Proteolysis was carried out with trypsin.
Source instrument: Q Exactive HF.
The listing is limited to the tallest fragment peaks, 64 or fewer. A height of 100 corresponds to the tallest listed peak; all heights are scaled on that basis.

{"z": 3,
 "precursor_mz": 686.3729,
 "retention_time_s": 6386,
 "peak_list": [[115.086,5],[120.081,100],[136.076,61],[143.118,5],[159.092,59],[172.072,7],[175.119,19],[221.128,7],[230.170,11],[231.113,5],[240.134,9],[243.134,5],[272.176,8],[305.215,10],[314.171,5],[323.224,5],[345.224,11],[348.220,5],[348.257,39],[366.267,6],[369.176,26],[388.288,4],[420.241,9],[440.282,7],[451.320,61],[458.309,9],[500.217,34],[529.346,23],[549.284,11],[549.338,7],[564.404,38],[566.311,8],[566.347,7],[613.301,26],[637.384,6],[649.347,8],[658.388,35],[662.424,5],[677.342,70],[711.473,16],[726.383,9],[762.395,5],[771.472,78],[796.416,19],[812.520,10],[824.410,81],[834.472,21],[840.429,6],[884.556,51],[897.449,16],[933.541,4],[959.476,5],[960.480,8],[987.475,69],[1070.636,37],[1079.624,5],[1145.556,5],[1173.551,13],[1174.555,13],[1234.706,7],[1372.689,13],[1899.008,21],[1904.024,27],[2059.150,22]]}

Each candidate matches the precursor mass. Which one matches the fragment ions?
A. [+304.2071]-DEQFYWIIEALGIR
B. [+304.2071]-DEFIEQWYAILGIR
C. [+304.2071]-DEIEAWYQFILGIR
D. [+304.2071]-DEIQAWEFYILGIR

A, sequence [+304.2071]-DEQFYWIIEALGIR. Matched b and y ions per candidate: 14 for A, 5 for B, 5 for C and 5 for D.

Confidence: 99%
Fragment ions: 120.081 (imm(F)), 824.410 (b4), 771.472 (y7), 677.342 (b3), 987.475 (b5), 136.076 (imm(Y)), 159.092 (imm(W)), 884.556 (y8), 1070.636 (y9), 658.388 (y6), 529.346 (y5), 175.119 (y1), 796.416 (a4), 1174.555 (b6 isotope), 1173.551 (b6), 549.284 (b2), 345.224 (y3), 305.215 (whole tag), 458.309 (y4), 420.241 (b1), 649.347 (a3), 243.134 (int IE), 1145.556 (a6), 959.476 (a5), 314.171 (int IEA)